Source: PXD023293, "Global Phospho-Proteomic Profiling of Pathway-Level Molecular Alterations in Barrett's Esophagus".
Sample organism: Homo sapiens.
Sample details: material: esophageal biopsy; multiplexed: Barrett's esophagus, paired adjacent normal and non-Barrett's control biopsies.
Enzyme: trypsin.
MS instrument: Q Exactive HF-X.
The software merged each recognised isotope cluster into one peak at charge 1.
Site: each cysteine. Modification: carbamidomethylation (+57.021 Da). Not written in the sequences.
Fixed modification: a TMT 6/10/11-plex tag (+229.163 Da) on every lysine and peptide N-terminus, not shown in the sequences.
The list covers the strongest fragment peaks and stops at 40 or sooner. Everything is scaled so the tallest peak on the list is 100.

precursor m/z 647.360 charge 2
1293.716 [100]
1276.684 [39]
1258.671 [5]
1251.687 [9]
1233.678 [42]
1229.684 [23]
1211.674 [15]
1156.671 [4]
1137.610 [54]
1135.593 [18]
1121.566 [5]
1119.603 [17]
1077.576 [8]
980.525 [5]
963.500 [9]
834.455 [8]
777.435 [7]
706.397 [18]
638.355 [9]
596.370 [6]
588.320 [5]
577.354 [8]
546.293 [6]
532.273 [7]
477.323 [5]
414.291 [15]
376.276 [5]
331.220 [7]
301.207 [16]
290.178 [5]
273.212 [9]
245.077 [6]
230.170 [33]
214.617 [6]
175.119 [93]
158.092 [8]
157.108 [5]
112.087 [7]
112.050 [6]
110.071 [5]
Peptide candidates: {"ALYEAGERR": "99%"}
Intensity explained: 57%
Cleavages seen: 8 of 8
Residues the ladder does not order: none
Labelled peaks:
1293.716 [100] (parent)
1276.684 [39] (n/a)
1258.671 [5] (n/a)
1251.687 [9] (n/a)
1233.678 [42] (n/a)
1229.684 [23] (n/a)
1211.674 [15] (n/a)
1156.671 [4] (n/a)
1137.610 [54] (n/a)
1135.593 [18] (n/a)
1121.566 [5] (n/a)
1119.603 [17] (b8)
1077.576 [8] (n/a)
980.525 [5] (n/a)
963.500 [9] (b7)
834.455 [8] (b6)
777.435 [7] (b5)
706.397 [18] (b4)
638.355 [9] (parent-H2O^2)
596.370 [6] (n/a)
588.320 [5] (y5)
577.354 [8] (b3)
546.293 [6] (n/a)
532.273 [7] (n/a)
477.323 [5] (n/a)
414.291 [15] (b2)
376.276 [5] (n/a)
331.220 [7] (y2)
301.207 [16] (b1)
290.178 [5] (n/a)
273.212 [9] (a1)
245.077 [6] (n/a)
230.170 [33] (intact tag)
214.617 [6] (n/a)
175.119 [93] (y1)
158.092 [8] (y1-NH3)
157.108 [5] (y1-H2O)
112.087 [7] (imm. R-NH3)
112.050 [6] (n/a)
110.071 [5] (n/a)